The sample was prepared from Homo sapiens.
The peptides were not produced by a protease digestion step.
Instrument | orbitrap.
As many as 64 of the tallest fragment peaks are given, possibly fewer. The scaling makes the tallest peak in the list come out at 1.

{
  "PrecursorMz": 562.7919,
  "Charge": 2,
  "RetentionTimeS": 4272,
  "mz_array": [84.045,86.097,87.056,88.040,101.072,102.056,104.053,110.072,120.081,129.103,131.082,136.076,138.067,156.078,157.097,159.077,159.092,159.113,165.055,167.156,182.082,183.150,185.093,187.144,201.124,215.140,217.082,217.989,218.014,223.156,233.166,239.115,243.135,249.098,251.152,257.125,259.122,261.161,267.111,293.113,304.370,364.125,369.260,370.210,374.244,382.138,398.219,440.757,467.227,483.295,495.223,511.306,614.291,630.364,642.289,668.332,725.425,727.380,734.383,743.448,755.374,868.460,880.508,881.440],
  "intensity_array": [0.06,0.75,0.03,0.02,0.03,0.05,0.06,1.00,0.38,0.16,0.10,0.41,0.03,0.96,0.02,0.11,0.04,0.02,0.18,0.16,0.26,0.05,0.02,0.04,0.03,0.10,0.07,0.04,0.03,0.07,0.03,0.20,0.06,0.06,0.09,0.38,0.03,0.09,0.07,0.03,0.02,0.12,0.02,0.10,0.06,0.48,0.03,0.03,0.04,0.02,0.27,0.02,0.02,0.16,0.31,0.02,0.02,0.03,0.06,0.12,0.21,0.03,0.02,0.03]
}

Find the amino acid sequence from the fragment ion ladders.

Precursor record: m/z 562.7919 | charge 2+ | neutral mass 1123.569 Da.

y ladder as read from the C-terminus, with water plus a proton (19.018) as the base:
y1 156.078: +137.060 = H
y2 257.125: +101.047 = T
y3 370.210: +113.085 = L/I
y4 483.295: +113.085 = L/I
y5 630.364: +147.069 = F
y6 743.448: +113.084 = L/I
y7 880.508: +137.060 = H
Delta (MH+ - last y): 244.07 = a gap (could be D + E, or M(+15.99) + P, in either order)

b series, reading in from the N-terminus, initial value a proton (1.007):
b(n) 382.138: +381.131 = a stretch that the mass alone does not identify
b(n) 495.223: +113.085 = L/I
b(n) 642.289: +147.066 = F
b(n) 755.374: +113.085 = L/I
b(n) 868.460: +113.086 = L/I
Subtract the last b ion from the whole peptide (MH+, less water): 238.11 = a gap (could be H + T, in either order)

Putting the steps together: <244.07>HLFLLTH. This is not a full sequence. Read L as L or I.

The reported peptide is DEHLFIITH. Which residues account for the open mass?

DE accounts for the 244.07 gap (calc. 244.070).
Whole peptide: calculated 1123.566 Da, measured 1123.569.

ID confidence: 0.99
Annotated peaks: y1 +H at 156.078, y2 +T at 257.125, y3 +I at 370.210, y4 +I at 483.295, y5 +F at 630.364, y6 +L at 743.448, y7 +H at 880.508, y7(2+) at 440.757, b3 +DEH at 382.138, b4 +L at 495.223, b5 +F at 642.289, b6 +I at 755.374, b7 +I at 868.460, y1-18 at 138.067, y2-18 at 239.115, b3-18 at 364.125, a1 at 88.040, a2 at 217.082, a4 at 467.227, a5 at 614.291, a6 at 727.380, IT-28 internal at 187.144, IT internal at 215.140, HL-28 internal at 223.156, LF-28 internal at 233.166, EH-18 internal at 249.098, HL internal at 251.152, LF internal at 261.161, EH internal at 267.111, LFI internal at 374.244, HLF internal at 398.219, HLFI internal at 511.306, Imm-E-18 at 84.045, Imm-L/I at 86.097, Imm-E at 102.056, Imm-H at 110.072, Imm-F at 120.081